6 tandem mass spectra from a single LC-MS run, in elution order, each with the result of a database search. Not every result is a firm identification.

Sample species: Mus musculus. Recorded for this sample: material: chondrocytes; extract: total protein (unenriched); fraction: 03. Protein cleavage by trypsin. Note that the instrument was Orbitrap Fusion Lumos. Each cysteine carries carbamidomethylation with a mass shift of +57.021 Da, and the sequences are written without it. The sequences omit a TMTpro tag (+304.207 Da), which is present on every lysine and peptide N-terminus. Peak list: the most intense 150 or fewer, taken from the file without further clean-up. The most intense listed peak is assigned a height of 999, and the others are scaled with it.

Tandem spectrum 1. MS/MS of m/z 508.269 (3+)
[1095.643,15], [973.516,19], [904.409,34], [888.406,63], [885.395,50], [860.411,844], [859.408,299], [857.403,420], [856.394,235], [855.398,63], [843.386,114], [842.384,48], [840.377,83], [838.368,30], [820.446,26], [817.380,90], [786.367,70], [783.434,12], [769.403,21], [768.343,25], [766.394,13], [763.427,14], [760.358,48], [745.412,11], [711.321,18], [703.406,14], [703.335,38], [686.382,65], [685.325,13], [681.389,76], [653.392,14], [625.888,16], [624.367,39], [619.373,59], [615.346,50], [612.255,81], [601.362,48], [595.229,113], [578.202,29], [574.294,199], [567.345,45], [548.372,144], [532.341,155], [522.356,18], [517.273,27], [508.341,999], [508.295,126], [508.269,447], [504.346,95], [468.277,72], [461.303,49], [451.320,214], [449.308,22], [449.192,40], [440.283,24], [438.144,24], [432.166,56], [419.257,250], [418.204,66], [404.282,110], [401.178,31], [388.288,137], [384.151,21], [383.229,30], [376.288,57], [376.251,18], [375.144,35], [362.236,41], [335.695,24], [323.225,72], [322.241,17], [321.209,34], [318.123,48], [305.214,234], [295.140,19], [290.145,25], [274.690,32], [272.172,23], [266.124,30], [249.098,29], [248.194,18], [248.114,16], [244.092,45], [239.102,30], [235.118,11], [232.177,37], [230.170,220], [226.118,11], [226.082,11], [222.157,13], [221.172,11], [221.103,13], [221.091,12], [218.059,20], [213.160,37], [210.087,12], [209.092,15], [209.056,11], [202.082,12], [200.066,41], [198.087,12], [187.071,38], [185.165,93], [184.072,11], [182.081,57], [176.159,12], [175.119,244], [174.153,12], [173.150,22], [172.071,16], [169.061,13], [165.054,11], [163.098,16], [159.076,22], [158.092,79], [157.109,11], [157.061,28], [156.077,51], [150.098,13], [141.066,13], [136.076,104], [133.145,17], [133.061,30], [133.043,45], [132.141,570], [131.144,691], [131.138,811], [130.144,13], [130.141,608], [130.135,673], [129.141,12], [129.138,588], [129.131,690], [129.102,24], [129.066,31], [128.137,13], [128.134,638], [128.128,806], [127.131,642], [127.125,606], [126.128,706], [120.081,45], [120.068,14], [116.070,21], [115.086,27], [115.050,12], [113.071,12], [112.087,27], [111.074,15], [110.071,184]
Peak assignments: 112.087 is imm(R-17), 126.128 is reporter ion, 127.125 is reporter ion, 127.131 is reporter ion, 128.128 is reporter ion, 128.134 is reporter ion, 128.137 is reporter ion, 129.131 is reporter ion, 129.138 is reporter ion, 129.141 is reporter ion, 130.135 is reporter ion, 130.141 is reporter ion, 130.144 is reporter ion, 131.138 is reporter ion, 131.144 is reporter ion, 132.141 is reporter ion, 133.145 is reporter ion, 157.109 is y1-18, 158.092 is y1-17, 175.119 is y1, 184.072 is SGG-18 internal, 202.082 is SGG internal, 226.082 is GGE-18 internal, 244.092 is GGE internal, 290.145 is y2, 305.214 is cleaved tag, 362.236 is b1, 401.178 is y3-17, 418.204 is y3, 419.257 is b2, 504.346 is a3, 517.273 is y4, 532.341 is b3, 574.294 is y5, 601.362 is b4-18, 619.373 is b4, 685.325 is y6-18, 703.335 is y6, 745.412 is b6-18, 760.358 is y7, 763.427 is b6, 817.380 is y8, 820.446 is b7, 904.409 is y9
Candidate: GGISSGGEGVQDR - 0.90
Modified residues: only the fixed ones | Calculated mass: 1521.7708 Da | Matched intensity: 57% | Cleavages seen: 12 of 12

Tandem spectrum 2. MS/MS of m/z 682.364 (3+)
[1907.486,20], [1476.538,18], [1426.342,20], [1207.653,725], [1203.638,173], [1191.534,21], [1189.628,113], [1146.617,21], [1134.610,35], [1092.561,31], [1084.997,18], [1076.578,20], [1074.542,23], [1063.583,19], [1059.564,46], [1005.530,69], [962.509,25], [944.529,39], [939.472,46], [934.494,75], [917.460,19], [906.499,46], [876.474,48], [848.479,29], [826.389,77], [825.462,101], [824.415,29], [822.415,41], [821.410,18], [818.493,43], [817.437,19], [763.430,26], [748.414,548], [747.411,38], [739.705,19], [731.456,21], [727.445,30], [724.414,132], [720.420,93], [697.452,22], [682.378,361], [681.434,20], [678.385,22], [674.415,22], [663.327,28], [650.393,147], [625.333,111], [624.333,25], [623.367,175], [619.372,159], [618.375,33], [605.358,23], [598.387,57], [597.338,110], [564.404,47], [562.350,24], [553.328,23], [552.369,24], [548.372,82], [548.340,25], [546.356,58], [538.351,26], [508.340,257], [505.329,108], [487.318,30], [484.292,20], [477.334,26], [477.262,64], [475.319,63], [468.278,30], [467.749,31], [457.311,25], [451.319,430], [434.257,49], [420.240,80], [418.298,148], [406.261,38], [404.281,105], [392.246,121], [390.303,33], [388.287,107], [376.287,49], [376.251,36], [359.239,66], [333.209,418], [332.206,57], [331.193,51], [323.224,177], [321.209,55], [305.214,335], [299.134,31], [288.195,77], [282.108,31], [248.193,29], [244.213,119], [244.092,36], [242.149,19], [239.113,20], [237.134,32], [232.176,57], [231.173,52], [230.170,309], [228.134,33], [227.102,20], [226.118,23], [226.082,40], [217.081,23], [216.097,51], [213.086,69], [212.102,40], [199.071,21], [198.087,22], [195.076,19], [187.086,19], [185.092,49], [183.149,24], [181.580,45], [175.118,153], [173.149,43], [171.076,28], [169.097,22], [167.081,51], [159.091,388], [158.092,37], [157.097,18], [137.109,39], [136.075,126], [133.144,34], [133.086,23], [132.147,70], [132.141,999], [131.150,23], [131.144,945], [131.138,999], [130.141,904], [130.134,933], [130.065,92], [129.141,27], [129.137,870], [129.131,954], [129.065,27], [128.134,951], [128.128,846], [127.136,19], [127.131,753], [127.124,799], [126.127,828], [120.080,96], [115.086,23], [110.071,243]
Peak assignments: 126.127 is reporter ion, 127.124 is reporter ion, 127.131 is reporter ion, 127.136 is reporter ion, 128.128 is reporter ion, 128.134 is reporter ion, 129.131 is reporter ion, 129.137 is reporter ion, 129.141 is reporter ion, 130.134 is reporter ion, 130.141 is reporter ion, 131.138 is reporter ion, 131.144 is reporter ion, 131.150 is reporter ion, 132.141 is reporter ion, 132.147 is reporter ion, 133.144 is reporter ion, 159.091 is imm(W), 305.214 is cleaved tag, 392.246 is b1, 451.319 is y1, 477.262 is y6^2, 477.334 is a2, 487.318 is b2-18, 505.329 is b2, 508.340 is y2, 605.358 is y3-18, 619.372 is b3, 623.367 is y3, 720.420 is a4, 724.414 is y4, 748.414 is b4, 825.462 is y5, 906.499 is a5, 917.460 is b5-17, 934.494 is b5, 1005.530 is b6, 1074.542 is b7-18, 1092.561 is b7
Candidate: SINEWASQTTDGK - 0.99
Modified residues: only the fixed ones | Calculated mass: 2044.0722 Da | Matched intensity: 67% | Cleavages seen: 12 of 12 | Peptide ends: one end was not made by the enzyme

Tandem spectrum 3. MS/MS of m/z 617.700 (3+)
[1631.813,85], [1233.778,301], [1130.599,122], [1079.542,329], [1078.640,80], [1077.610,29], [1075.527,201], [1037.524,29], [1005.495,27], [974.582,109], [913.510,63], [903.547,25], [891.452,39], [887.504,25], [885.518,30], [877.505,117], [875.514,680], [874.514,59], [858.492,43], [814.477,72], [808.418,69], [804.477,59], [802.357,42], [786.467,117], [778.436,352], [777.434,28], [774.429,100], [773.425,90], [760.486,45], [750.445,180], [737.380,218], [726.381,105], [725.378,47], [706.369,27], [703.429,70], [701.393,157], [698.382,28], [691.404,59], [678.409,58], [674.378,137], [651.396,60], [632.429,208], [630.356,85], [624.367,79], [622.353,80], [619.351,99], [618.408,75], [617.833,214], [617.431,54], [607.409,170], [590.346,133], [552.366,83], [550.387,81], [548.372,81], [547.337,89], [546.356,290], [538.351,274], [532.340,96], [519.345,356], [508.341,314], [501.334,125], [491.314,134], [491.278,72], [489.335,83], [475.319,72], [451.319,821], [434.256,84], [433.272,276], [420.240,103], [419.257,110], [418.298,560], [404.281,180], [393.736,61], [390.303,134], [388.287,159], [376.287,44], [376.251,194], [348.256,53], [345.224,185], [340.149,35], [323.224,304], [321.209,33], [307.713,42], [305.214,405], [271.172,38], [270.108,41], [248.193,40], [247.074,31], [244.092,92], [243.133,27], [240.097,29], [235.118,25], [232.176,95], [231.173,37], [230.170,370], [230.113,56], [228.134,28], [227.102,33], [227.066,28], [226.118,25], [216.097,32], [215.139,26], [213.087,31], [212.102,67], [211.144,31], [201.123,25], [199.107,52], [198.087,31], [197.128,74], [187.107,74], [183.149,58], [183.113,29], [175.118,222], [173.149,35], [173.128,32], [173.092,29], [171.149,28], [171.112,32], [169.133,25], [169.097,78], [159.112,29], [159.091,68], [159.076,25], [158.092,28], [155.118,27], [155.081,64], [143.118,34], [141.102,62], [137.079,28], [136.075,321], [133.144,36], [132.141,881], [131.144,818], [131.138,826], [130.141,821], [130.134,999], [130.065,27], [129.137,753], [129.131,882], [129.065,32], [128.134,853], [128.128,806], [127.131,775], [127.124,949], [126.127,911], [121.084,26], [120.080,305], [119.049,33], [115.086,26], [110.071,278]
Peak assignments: 110.071 is imm(H), 126.127 is reporter ion, 127.124 is reporter ion, 127.131 is reporter ion, 128.128 is reporter ion, 128.134 is reporter ion, 129.131 is reporter ion, 129.137 is reporter ion, 130.134 is reporter ion, 130.141 is reporter ion, 131.138 is reporter ion, 131.144 is reporter ion, 132.141 is reporter ion, 133.144 is reporter ion, 305.214 is cleaved tag, 390.303 is a1, 418.298 is b1, 451.319 is y1, 501.334 is b2-18, 519.345 is b2, 538.351 is y2, 632.429 is b3, 674.378 is y3-17, 691.404 is y3, 760.486 is b4, 778.436 is y4, 858.492 is b5-17, 875.514 is b5, 877.505 is y5, 974.582 is b6
Candidate: ITLQDVVSH(+15.99)SK - 0.90
Modified residues: oxidation on H9 | Calculated mass: 1850.0759 Da | Matched intensity: 59% | Cleavages seen: 10 of 10

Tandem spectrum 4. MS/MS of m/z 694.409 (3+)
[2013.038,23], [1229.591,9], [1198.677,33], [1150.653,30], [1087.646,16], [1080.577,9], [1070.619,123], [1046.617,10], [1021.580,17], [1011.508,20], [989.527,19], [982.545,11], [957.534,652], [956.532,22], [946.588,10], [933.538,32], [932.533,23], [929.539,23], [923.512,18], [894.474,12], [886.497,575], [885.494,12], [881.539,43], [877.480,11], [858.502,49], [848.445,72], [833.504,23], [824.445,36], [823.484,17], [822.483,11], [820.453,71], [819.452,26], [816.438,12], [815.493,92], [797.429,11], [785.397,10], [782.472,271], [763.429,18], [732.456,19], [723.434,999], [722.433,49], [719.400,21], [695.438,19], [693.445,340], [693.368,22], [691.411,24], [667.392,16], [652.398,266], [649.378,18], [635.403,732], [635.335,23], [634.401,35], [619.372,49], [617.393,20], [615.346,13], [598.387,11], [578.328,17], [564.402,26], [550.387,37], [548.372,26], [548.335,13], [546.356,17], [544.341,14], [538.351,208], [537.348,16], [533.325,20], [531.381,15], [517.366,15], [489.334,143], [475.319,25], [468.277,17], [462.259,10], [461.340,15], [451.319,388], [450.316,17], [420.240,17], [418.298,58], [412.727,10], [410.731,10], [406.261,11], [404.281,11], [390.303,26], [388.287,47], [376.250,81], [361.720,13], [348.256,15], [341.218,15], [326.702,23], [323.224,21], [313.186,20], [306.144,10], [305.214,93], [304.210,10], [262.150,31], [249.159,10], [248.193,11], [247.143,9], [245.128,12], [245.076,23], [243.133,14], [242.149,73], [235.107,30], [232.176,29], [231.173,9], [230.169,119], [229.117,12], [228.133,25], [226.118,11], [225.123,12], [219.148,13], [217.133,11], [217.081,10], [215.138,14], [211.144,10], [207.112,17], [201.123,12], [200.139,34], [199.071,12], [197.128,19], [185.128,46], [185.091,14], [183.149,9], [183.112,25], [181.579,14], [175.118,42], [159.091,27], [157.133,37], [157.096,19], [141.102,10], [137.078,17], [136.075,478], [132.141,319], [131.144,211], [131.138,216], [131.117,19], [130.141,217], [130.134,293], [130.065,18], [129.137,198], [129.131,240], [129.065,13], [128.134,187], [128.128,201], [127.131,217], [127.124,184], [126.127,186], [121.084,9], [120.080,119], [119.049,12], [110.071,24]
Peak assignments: 120.080 is imm(F), 121.084 is imm(F)+i, 126.127 is reporter ion, 127.124 is reporter ion, 127.131 is reporter ion, 128.128 is reporter ion, 128.134 is reporter ion, 129.131 is reporter ion, 129.137 is reporter ion, 130.134 is reporter ion, 130.141 is reporter ion, 131.138 is reporter ion, 131.144 is reporter ion, 132.141 is reporter ion, 136.075 is imm(Y), 137.078 is imm(Y)+i, 157.096 is PS-28 internal, 157.133 is AL-28 internal, 185.091 is PS internal, 185.128 is AL internal, 200.139 is QV-28 internal, 207.112 is YA-28 internal, 217.133 is FP-28 internal, 219.148 is VF-28 internal, 228.133 is QV internal, 235.107 is YA internal, 242.149 is LQ internal, 245.128 is FP internal, 247.143 is VF internal, 305.214 is cleaved tag, 306.144 is AYA internal, 313.186 is ALQ internal, 341.218 is LQV internal, 348.256 is a1, 376.250 is b1, 451.319 is y1, 461.340 is a2, 489.334 is b2, 538.351 is y2, 617.393 is y3-18, 635.403 is y3, 652.398 is b3, 695.438 is a4, 723.434 is b4, 782.472 is y4, 858.502 is a5, 881.539 is y5, 886.497 is b5, 929.539 is a6, 957.534 is b6, 1070.619 is b7, 1198.677 is b8
Candidate: AIYAYALQVFPSK selected as M+2 - 0.99
Modified residues: only the fixed ones | Calculated mass: 2078.2061 Da | Matched intensity: 77% | Cleavages seen: 12 of 12

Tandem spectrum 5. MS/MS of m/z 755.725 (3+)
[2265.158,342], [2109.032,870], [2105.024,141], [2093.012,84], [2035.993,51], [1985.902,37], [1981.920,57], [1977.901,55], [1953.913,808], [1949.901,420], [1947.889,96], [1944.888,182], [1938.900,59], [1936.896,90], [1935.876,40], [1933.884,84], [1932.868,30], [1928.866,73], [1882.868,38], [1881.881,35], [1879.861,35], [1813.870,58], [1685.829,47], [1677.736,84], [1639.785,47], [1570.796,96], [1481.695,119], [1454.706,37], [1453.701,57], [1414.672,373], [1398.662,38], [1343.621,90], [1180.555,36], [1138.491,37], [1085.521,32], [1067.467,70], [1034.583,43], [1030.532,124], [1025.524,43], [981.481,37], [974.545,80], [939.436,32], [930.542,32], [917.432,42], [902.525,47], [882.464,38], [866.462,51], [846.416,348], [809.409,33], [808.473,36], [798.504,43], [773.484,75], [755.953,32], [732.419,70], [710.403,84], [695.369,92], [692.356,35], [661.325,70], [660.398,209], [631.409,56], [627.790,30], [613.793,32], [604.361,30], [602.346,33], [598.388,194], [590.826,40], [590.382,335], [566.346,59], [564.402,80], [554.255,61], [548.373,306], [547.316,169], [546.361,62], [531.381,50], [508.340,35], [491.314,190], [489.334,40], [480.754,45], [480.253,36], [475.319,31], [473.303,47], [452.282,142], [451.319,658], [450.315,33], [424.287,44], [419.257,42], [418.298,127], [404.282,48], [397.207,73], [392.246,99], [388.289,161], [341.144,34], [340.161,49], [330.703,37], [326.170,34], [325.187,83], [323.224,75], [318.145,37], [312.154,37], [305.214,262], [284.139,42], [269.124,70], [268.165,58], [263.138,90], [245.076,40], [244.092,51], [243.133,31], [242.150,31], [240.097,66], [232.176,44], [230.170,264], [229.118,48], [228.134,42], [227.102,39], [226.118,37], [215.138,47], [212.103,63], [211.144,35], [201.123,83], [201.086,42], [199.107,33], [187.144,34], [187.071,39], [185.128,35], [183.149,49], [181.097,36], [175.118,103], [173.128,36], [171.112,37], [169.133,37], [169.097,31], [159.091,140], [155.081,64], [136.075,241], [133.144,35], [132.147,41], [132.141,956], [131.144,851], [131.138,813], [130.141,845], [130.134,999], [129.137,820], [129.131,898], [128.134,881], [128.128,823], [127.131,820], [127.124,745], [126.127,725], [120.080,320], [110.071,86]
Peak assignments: 120.080 is imm(F), 126.127 is reporter ion, 127.124 is reporter ion, 127.131 is reporter ion, 128.128 is reporter ion, 128.134 is reporter ion, 129.131 is reporter ion, 129.137 is reporter ion, 130.134 is reporter ion, 130.141 is reporter ion, 131.138 is reporter ion, 131.144 is reporter ion, 132.141 is reporter ion, 132.147 is reporter ion, 133.144 is reporter ion, 159.091 is imm(W), 305.214 is cleaved tag, 424.287 is a1, 451.319 is y1, 452.282 is b1, 598.388 is y2, 695.369 is b3, 809.409 is b4, 1453.701 is a9, 1454.706 is a9+i, 1481.695 is b9, 1570.796 is y9, 1685.829 is y10, 1813.870 is y11, 2265.158 is prec
Candidate: FQDNFEFVQWFK with a sodium ion in place of a proton (+21.982 Da) (unlocalised) - 0.40

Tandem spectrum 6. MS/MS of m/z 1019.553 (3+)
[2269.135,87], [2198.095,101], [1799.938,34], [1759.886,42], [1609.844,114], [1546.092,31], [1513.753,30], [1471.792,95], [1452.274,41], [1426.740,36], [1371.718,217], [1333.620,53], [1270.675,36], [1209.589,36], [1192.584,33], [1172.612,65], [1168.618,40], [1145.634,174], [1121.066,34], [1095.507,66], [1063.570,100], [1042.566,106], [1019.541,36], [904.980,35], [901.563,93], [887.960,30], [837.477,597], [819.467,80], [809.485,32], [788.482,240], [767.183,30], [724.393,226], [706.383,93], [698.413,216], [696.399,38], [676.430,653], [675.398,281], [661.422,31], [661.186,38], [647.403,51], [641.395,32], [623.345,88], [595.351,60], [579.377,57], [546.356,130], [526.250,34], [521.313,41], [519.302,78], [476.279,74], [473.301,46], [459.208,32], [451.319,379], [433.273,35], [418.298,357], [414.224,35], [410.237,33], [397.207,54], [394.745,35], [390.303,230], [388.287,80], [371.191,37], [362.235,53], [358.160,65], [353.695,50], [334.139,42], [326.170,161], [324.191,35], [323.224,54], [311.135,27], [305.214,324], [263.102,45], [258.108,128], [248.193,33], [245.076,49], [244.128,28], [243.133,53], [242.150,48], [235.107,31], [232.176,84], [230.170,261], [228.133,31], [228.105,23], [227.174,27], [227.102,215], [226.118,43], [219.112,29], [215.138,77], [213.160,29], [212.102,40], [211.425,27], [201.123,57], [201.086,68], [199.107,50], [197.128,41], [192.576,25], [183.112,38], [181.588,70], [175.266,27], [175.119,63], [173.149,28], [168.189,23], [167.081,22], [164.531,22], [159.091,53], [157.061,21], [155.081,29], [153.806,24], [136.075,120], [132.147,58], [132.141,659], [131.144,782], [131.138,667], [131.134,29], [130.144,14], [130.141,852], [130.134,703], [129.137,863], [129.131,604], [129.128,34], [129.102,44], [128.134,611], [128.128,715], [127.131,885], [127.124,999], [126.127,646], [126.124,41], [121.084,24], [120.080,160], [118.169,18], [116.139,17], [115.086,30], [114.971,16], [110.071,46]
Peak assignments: 126.124 is reporter ion, 126.127 is reporter ion, 127.124 is reporter ion, 127.131 is reporter ion, 128.128 is reporter ion, 128.134 is reporter ion, 129.128 is reporter ion, 129.131 is reporter ion, 129.137 is reporter ion, 130.134 is reporter ion, 130.141 is reporter ion, 130.144 is reporter ion, 131.134 is reporter ion, 131.138 is reporter ion, 131.144 is reporter ion, 132.141 is reporter ion, 132.147 is reporter ion, 305.214 is cleaved tag, 358.160 is IED internal, 371.191 is QEI internal, 390.303 is a1, 410.237 is AIPQ internal, 418.298 is b1, 451.319 is y1, 546.356 is b2, 579.377 is y2, 647.403 is a3, 675.398 is b3, 676.430 is y3, 788.482 is b4, 901.563 is b5, 1145.634 is b7, 1270.675 is y8, 1371.718 is y9
Candidate: IQEIIEDLEAQVTVECAIPQK + a sodium ion in place of a proton (+21.982 Da) (site open) - 0.90